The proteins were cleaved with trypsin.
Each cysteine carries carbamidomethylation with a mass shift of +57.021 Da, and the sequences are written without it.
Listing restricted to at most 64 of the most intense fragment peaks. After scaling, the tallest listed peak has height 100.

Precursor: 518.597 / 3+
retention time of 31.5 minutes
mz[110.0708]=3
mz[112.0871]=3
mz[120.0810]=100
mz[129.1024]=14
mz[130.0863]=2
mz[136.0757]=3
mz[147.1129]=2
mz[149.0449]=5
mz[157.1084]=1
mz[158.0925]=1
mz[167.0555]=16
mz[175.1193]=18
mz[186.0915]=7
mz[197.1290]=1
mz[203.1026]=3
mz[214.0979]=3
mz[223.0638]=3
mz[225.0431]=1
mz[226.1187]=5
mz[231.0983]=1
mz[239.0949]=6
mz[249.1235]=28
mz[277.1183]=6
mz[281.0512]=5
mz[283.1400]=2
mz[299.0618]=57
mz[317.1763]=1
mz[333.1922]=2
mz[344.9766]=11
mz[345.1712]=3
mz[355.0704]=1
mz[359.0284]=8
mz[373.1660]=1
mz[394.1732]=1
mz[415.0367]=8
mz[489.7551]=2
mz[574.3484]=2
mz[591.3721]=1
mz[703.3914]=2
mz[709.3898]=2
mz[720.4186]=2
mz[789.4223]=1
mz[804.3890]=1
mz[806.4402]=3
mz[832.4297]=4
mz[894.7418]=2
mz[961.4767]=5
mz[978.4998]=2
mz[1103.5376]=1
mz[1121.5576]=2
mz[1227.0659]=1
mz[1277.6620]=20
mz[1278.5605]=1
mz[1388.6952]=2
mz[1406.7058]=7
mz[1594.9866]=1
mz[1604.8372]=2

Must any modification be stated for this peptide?
No reportable modification.

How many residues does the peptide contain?
The peptide has 12 residues.

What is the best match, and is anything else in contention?
- FEGNKEEEFIRR: 0.99

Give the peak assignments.
m/z 112.0871: imm R-NH3
m/z 120.0810: imm F
m/z 157.1084: y1-H2O
m/z 158.0925: y1-NH3
m/z 175.1193: y1
m/z 249.1235: a2
m/z 277.1183: b2
m/z 489.7551: y7^2+
m/z 574.3484: y4-NH3
m/z 591.3721: y4
m/z 703.3914: y5-NH3
m/z 720.4186: y5
m/z 832.4297: y6-NH3
m/z 961.4767: y7-NH3
m/z 978.4998: y7
m/z 1277.6620: y10
m/z 1388.6952: y11-H2O
m/z 1406.7058: y11

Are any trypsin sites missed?
2 skipped, after K5 and R11.

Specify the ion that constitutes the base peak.
m/z: 120.0810 | Ion: imm F | Description: the immonium ion of phenylalanine